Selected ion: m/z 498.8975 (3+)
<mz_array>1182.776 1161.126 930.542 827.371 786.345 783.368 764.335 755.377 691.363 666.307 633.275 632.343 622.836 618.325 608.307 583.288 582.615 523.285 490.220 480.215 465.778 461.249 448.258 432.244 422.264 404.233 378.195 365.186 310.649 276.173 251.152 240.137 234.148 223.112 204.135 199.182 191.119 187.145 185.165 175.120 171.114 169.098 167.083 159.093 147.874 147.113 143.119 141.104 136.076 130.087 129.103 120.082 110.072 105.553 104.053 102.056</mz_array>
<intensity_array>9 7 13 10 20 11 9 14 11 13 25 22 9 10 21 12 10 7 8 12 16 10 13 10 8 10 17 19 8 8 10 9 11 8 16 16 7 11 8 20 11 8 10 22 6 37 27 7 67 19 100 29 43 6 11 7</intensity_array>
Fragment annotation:
* 147.11 = y1 +K
* 204.14 = y2 +G
* 432.24 = y4 +ID
* 618.33 = y5 +W
* 666.31 = y11 2+
* 129.10 = y1-H2O
* 130.09 = y1-NH3
* 365.19 = y6-NH3 2+
* 102.06 = Imm-E
* 104.05 = Imm-M
* 110.07 = Imm-H
* 136.08 = Imm-Y
* 159.09 = Imm-W
Top candidate: YSMTEHQWIDGK, 0.90
Mods: none
Monoisotopic mass: 1493.6609 Da
Error: +6.5 ppm
Share of listed intensity explained: 42%
Bond coverage: 5 of 11
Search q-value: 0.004
Order not shown by the fragments: S2-Q7, I9-D10

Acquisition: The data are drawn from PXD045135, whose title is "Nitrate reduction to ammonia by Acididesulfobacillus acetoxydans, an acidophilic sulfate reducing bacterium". In terms of species, the sample is from Acididesulfobacillus acetoxydans. Experimental condition: strain: DSM 29876; material: cells; medium: anoxic basal medium with glycerol and yeast extract; time: mid-exponential phase; treatment: nitrate as electron acceptor (20 mM nitrate). The digest was prepared with trypsin. Mass spectrometer Orbitrap Exploris 480, fragmentation HCD.